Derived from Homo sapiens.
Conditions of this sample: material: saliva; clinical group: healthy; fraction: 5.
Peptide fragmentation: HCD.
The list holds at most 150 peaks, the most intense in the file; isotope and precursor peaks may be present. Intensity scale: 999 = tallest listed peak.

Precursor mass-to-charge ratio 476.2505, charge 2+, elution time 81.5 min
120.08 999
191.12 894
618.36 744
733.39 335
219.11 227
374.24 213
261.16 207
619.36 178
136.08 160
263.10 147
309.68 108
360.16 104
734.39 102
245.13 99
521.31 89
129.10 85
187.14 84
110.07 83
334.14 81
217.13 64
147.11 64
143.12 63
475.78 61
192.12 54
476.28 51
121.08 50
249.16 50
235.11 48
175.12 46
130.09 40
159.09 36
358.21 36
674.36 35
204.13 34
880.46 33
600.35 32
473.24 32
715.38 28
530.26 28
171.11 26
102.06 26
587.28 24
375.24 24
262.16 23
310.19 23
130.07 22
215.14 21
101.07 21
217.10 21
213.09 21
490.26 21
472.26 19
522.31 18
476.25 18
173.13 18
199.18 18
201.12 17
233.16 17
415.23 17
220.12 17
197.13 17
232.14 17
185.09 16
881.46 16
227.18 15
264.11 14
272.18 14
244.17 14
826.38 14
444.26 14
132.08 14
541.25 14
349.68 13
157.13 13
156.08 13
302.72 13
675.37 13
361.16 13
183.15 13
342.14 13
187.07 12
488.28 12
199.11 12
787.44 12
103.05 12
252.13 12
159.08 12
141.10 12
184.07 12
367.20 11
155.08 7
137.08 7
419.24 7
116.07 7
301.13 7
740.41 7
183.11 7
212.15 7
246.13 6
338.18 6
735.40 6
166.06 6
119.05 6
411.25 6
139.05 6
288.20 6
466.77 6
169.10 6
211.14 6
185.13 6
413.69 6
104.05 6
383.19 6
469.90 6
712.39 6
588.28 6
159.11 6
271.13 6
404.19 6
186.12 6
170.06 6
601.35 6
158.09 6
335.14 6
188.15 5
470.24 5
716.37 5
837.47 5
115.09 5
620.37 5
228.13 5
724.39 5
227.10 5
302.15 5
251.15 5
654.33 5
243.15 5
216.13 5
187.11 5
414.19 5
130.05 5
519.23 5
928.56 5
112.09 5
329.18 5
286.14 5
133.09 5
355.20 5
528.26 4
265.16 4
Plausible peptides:
* AFDPFLGGK	secure
Elemental formula: C46H66N10O12; Theoretical neutral mass: 950.4862 Da; Precursor error: +0.3 ppm; Intensity explained: 78%; Bonds covered: 8 of 8; Organism: Homo sapiens; Precursor neutral mass: 950.486 Da; Residues the ladder does not order: none
Ion assignments: 120.08 is immonium F, 121.08 is immonium F+i, 129.10 is y1-H2O, 130.09 is y1-NH3, 143.12 is int(LG-CO), 147.11 is y1, 171.11 is int(LG), 185.09 is int(DP-CO), 186.12 is y2-H2O, 187.11 is y2-NH3, 191.12 is a2, 192.12 is a2+i, 204.13 is y2, 213.09 is int(DP), 217.13 is int(PF-CO), 219.11 is b2, 220.12 is b2+i, 228.13 is int(LGG), 235.11 is int(FD-CO), 243.15 is y3-H2O, 245.13 is int(PF), 246.13 is int(PF)+i, 261.16 is y3, 262.16 is y3+i, 263.10 is int(FD), 264.11 is int(FD)+i, 309.68 is y6(2+), 310.19 is y6(2+)+i, 334.14 is b3, 335.14 is b3+i, 358.21 is int(PFL), 360.16 is int(FDP), 361.16 is int(FDP)+i, 367.20 is y7(2+), 374.24 is y4, 375.24 is y4+i, 415.23 is int(PFLG), 472.26 is int(PFLGG), 473.24 is int(DPFL), 476.25 is p(2+), 521.31 is y5, 522.31 is y5+i, 618.36 is y6, 619.36 is y6+i, 620.37 is y6+2i, 715.38 is y7-H2O, 733.39 is y7, 734.39 is y7+i, 735.40 is y7+2i, 880.46 is y8, 881.46 is y8+i